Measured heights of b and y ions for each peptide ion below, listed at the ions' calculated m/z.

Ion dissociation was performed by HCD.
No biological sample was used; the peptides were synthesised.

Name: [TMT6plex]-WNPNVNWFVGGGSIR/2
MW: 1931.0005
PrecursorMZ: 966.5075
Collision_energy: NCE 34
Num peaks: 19
175.119 330 y1
288.203 60 y2
416.250 789 b1
489.278 40 y5
530.292 999 b2
546.299 250 y6
627.345 30 b3
645.368 170 y7
741.388 210 b4
792.436 200 y8
840.457 160 b5
954.500 240 b6
978.516 150 y9
1092.558 240 y10
1140.579 110 b7
1191.627 110 y11
1386.716 80 b9
1402.723 569 y13
1516.766 250 y14

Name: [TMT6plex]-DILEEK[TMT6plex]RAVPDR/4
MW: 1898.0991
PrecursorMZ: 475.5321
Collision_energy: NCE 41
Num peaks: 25
175.119 999 y1
194.103 30 y3 2+
290.146 30 y2
345.197 340 b1
357.206 30 y6 2+
357.559 250 y7 3+
387.199 290 y3
400.573 90 y8 3+
443.588 20 y9 3+
448.275 90 b7 3+
458.281 380 b2
471.954 40 b8 3+
481.282 20 y10 3+
486.267 60 y4
504.977 40 b9 3+
518.977 90 y11 3+
535.835 10 y7 2+
557.304 140 y5
571.365 150 b3
575.670 160 b11 3+
593.858 40 b6 2+
600.357 10 y8 2+
700.408 110 b4
713.405 20 y6
829.450 40 b5

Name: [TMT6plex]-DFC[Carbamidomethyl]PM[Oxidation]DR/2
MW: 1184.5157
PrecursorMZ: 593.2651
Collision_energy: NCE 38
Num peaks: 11
175.119 999 y1
290.146 140 y2
345.197 430 b1
492.266 250 b2
534.234 20 y4
652.296 729 b3
694.265 20 y5
749.349 40 b4
841.333 90 y6
896.384 20 b5
1011.411 50 b6

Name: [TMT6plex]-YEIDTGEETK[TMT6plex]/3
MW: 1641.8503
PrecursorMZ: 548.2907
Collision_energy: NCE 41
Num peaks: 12
239.165 30 y2 2+
376.276 500 y1
477.323 569 y2
522.276 999 b2
606.366 340 y3
635.360 140 b3
735.409 130 y4
750.387 330 b4
792.430 150 y5
851.435 20 b5
893.478 30 y6
908.456 30 b6

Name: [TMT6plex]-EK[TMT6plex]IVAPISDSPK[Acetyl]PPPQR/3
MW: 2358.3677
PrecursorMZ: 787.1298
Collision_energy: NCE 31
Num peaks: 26
175.119 70 y1
297.672 70 y5 2+
415.281 230 b3 2+
431.251 160 y7 2+
464.815 659 b4 2+
497.283 100 y4
500.334 999 b5 2+
548.860 240 b6 2+
594.336 829 y5
605.402 320 b7 2+
648.918 150 b8 2+
680.865 50 y12 2+
706.432 619 b9 2+
749.948 380 b10 2+
764.441 90 y6
861.494 360 y7
883.527 290 b12 2+
928.623 140 b4
948.526 400 y8
999.660 260 b5
1063.553 110 y9
1150.585 270 y10
1263.669 80 y11
1360.722 230 y12
1431.759 160 y13
1498.888 70 b10

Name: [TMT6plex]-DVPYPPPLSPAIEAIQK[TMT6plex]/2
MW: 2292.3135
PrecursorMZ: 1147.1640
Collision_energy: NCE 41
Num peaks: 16
345.197 999 b1
376.276 170 y1
444.266 599 b2
504.334 260 y2
541.318 330 b3
617.418 110 y3
688.456 130 y4
704.382 320 b4
746.950 130 y12 2+
801.434 40 b5
817.498 120 y5
930.582 40 y6
1098.672 150 y8
1185.704 30 y9
1298.788 30 y10
1395.841 50 y11

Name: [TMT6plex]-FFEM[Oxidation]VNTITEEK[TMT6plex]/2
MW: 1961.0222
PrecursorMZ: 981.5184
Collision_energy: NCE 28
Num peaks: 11
376.276 30 y1
377.239 30 b1
505.318 20 y2
524.307 10 b2
634.361 10 y3
653.350 20 b3
735.409 30 y4
848.493 10 y5
899.453 10 b5
949.540 999 y6
1063.583 20 y7

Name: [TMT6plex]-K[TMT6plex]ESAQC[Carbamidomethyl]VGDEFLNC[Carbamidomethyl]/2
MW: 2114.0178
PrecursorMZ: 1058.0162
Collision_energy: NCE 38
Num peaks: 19
179.048 160 y1
293.091 170 y2
406.175 20 y3
587.428 120 b1
631.352 190 b7 2+
659.863 110 b8 2+
716.471 80 b2
717.377 999 b9 2+
781.898 559 b10 2+
803.503 60 b3
855.432 100 b11 2+
874.540 80 b4
911.974 10 b12 2+
1002.598 110 b5
1162.629 60 b6
1261.698 30 b7
1318.719 20 b8
1433.746 60 b9
1562.788 30 b10

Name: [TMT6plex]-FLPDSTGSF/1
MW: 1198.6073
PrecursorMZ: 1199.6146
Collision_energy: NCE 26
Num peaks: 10
377.239 250 b1
490.323 999 b2
587.375 20 b3
702.402 729 b4
710.299 450 y7
789.434 150 b5
823.383 250 y8
890.482 280 b6
947.504 140 b7
1034.536 260 b8

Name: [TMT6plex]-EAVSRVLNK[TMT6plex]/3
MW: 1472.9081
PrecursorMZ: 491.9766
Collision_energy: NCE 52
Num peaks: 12
359.213 679 b1
376.276 390 y1
386.729 100 b5 2+
430.250 999 b2
436.264 10 b6 2+
490.319 320 y2
529.318 509 b3
558.359 20 y8 2+
603.403 170 y3
616.350 150 b4
702.471 60 y4
871.520 20 b6

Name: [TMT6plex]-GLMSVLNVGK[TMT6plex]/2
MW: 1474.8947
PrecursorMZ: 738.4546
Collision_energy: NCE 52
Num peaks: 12
287.192 999 b1
376.276 140 y1
400.276 799 b2
433.297 220 y2
531.316 529 b3
532.366 30 y3
618.348 569 b4
646.409 30 y4
717.417 150 b5
759.493 20 y5
830.501 50 b6
944.544 30 b7

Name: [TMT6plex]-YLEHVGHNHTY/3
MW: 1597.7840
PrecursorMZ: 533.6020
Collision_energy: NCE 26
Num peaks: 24
182.081 100 y1
283.129 300 y2
336.148 20 y5 2+
364.659 20 y6 2+
386.713 999 b4 2+
393.234 30 b1
414.193 100 y7 2+
420.188 60 y3
436.247 270 b5 2+
464.758 130 b6 2+
482.723 90 y8 2+
506.318 70 b2
533.288 649 b7 2+
547.244 70 y9 2+
590.309 370 b8 2+
635.360 789 b3
658.839 649 b9 2+
671.290 60 y5
709.362 60 b10 2+
728.311 539 y6
772.419 390 b4
827.379 210 y7
871.488 60 b5
928.509 40 b6

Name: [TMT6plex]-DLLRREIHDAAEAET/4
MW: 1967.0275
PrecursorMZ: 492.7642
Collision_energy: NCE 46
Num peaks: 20
120.066 390 y1
295.194 10 b5 3+
338.208 40 b6 3+
345.197 200 b1
364.237 20 b4 2+
421.589 110 b8 3+
442.287 70 b5 2+
458.281 50 b2
459.932 999 b9 3+
483.611 230 b10 3+
506.809 50 b6 2+
507.290 90 b11 3+
550.304 50 b12 3+
563.351 20 b7 2+
571.365 20 b3
631.880 40 b8 2+
689.394 130 b9 2+
724.912 30 b10 2+
760.431 20 b11 2+
824.952 10 b12 2+